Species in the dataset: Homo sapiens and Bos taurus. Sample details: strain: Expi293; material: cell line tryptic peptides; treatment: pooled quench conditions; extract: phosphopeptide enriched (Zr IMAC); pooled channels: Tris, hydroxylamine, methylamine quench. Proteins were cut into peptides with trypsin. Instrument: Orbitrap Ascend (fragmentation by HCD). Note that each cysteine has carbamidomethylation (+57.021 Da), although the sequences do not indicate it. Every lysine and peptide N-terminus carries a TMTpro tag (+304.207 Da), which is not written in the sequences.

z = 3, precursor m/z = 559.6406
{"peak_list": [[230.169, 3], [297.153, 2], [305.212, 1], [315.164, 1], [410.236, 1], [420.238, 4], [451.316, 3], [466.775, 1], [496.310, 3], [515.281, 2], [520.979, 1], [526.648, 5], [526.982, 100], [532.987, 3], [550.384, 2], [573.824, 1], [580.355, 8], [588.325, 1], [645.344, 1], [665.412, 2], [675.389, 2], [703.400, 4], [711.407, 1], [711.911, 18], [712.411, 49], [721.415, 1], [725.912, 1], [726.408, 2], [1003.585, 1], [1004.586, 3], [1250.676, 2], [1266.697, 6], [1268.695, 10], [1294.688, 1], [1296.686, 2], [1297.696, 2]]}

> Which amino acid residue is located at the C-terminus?
Lysine (K)

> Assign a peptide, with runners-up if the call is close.
#1 DVS[Phospho]GLRDVK [99%]

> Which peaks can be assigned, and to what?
[(526.982, "precursor-H3PO4^3+"), (580.355, "y8-H3PO4^2+"), (420.238, "b1"), (451.316, "y1"), (496.310, "y6^2+"), (665.412, "y3"), (515.281, "b7-H3PO4^2+"), (550.384, "y2"), (588.325, "b3-H3PO4"), (645.344, "b4-H3PO4"), (305.212, "tag ion")]

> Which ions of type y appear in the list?
y1, y2, y3 and y6.